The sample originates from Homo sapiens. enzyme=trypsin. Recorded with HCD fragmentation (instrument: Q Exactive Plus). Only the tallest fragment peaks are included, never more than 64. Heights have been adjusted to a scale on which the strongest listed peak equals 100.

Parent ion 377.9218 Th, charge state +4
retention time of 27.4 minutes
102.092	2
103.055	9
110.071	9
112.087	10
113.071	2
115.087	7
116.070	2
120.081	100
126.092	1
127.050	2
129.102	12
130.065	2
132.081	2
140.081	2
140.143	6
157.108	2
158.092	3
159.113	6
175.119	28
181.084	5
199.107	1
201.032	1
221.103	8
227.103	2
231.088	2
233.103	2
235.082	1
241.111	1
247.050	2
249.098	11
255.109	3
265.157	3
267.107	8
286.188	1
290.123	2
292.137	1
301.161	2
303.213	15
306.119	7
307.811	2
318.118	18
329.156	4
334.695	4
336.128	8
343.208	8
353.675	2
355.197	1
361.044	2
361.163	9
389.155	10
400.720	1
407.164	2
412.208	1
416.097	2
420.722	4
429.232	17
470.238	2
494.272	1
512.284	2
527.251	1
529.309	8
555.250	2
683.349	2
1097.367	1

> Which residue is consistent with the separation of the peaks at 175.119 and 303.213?
Measured gap 128.094 versus residue mass 128.095: a match to lysine (K).

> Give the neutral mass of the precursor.
1507.658 Da, which is the difference m/z − 1.00728 multiplied by 4.

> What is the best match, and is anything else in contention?
#1 EHS(ph)AFGDRPEKR | 0.99

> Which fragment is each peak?
y1+ at 175.119 | y2+ at 303.213 | y4+ at 529.309 | y4++ at 265.157 | y5++ at 343.208 | y6++ at 400.720 | y7++ at 429.232 | b2+ at 267.107 | y1-H2O+ at 157.108 | y1-NH3+ at 158.092 | y2-NH3+ at 286.188 | y4-NH3+ at 512.284 | y5-NH3++ at 334.695 | y7-NH3++ at 420.722 | b2-H2O+ at 249.098 | b3-H3PO4+ at 336.128 | b3-H2O+ at 416.097 | b4-H3PO4+ at 407.164 | int. PE-CO at 199.107 | int. PE at 227.103 | int. GDR at 329.156 | int. PEK at 355.197 | H immonium at 110.071 | R-NH3 immonium at 112.087 | F immonium at 120.081

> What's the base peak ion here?
m/z 120.081 = F immonium; the immonium ion of phenylalanine.

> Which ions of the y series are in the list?
y1, y2, y4, y5, y6 and y7.